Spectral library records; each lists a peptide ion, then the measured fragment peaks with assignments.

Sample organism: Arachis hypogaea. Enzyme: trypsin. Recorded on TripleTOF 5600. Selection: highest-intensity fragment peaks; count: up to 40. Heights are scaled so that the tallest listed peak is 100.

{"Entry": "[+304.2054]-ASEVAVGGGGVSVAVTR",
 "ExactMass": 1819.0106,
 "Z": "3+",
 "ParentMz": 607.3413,
 "peaks": [[110.070,50.93],[136.075,45.12],[138.036,30.54],[141.094,22.62],[143.098,30.13],[145.103,47.00],[147.107,30.71],[159.094,22.56],[161.104,20.62],[163.102,24.32],[175.118,39.87,"y1+"],[201.181,100.00],[203.180,35.60],[219.194,49.02],[221.193,22.50],[305.208,24.32],[305.218,20.64],[323.220,26.83],[376.234,35.77],[376.258,22.64],[420.227,23.29],[446.273,23.39,"y4+"],[447.283,20.50],[451.317,43.16],[451.339,22.46],[463.276,21.11,"b2+"],[576.321,24.44],[592.311,73.34],[592.334,71.48,"b3+"],[632.370,63.04,"y6+"],[632.393,24.50],[691.382,47.05,"b4+"],[691.420,28.10],[762.417,72.02],[762.442,24.50,"b5+"],[902.497,44.92,"y10+"],[902.535,22.36],[959.522,50.83,"y11+"],[959.549,20.80],[959.591,26.15]]}
Assignment confidence: 0.99

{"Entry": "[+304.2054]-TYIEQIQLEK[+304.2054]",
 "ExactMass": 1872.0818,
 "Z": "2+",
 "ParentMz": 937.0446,
 "peaks": [[143.102,64.80],[145.103,41.85],[201.181,77.65],[203.184,42.04],[219.191,100.00],[305.209,49.16],[362.233,34.99],[388.244,51.12],[406.262,61.67,"b1+"],[434.254,56.19],[437.256,33.26],[451.313,98.07,"y1+"],[451.329,68.41],[501.246,27.75],[569.306,40.39],[569.330,38.80,"b2+"],[580.346,27.94],[580.372,31.36,"y2+"],[682.411,58.12,"b3+"],[693.453,42.09,"y3+"],[804.472,31.28,"y4-NH3+"],[811.431,50.52],[811.468,35.07],[821.448,68.25],[821.492,33.08,"y4+"],[821.523,34.88],[842.920,26.21],[939.495,50.84],[939.522,63.08,"b5+"],[1052.596,62.98,"b6+"],[1180.653,73.52,"b7+"],[1180.702,29.56],[1191.665,36.71,"y7+"],[1293.742,36.53,"b8+"],[1304.761,34.67,"y8+"],[1422.772,45.87,"b9+"],[1422.829,28.96],[1467.845,31.23,"y9+"],[1670.898,36.53],[1856.073,53.68]]}
Assignment confidence: 0.99

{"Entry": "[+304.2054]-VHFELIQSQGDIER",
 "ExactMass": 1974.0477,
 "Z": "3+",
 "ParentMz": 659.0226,
 "peaks": [[110.071,64.16,"immonium H"],[136.074,29.27],[141.096,16.80],[143.101,21.17],[159.096,13.62],[161.115,11.82],[175.120,35.40,"y1+"],[187.089,12.49],[201.183,43.97],[203.184,13.04],[219.192,33.81],[221.196,11.31],[257.136,11.72],[304.164,13.01,"y2+"],[305.214,19.13,"tag ion"],[323.216,12.46],[376.280,14.27,"a1+"],[404.278,100.00,"b1+"],[417.246,30.59,"y3+"],[420.237,13.17],[434.250,12.60],[451.313,26.76],[513.333,14.20],[541.328,31.13],[541.332,37.99,"b2+"],[541.352,23.65],[688.410,15.49,"b3+"],[804.386,36.82,"y7+"],[817.384,13.88],[817.450,58.54,"b4+"],[817.462,16.80],[915.411,13.01,"y8-NH3+"],[915.433,13.42],[930.508,14.05],[930.530,13.04],[930.539,17.52,"b5+"],[932.426,18.02],[932.450,22.42,"y8+"],[932.477,20.46],[1158.624,14.16,"y10+"]]}
Assignment confidence: 0.99

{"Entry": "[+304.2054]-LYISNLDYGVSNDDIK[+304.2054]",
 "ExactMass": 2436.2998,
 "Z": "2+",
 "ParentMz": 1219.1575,
 "peaks": [[201.180,40.51],[219.188,30.32],[404.278,42.06],[418.298,100.00,"b1+"],[451.310,37.66,"y1+"],[451.335,24.43],[517.373,27.61],[564.397,72.83,"y2+"],[581.357,49.26,"b2+"],[660.384,41.32],[660.411,21.77],[679.421,23.20,"y3+"],[679.442,23.03],[694.435,65.07,"b3+"],[759.455,29.03],[759.476,34.86],[776.313,23.91],[781.457,21.51,"b4+"],[860.525,28.82],[875.416,21.63],[895.511,41.78,"b5+"],[931.581,25.98],[1000.560,26.83],[1008.579,33.41,"b6+"],[1018.560,21.70],[1018.587,33.37],[1123.619,40.63,"b7+"],[1124.644,21.08],[1147.533,27.23],[1147.572,40.57],[1163.618,47.86],[1163.642,53.60],[1163.681,28.89],[1181.617,37.72],[1181.653,57.85],[1210.642,33.44,"prec-NH3++"],[1257.571,36.01],[1286.676,21.96,"b8+"],[1314.647,21.63,"y9+"],[1314.741,21.71]]}
Assignment confidence: 0.99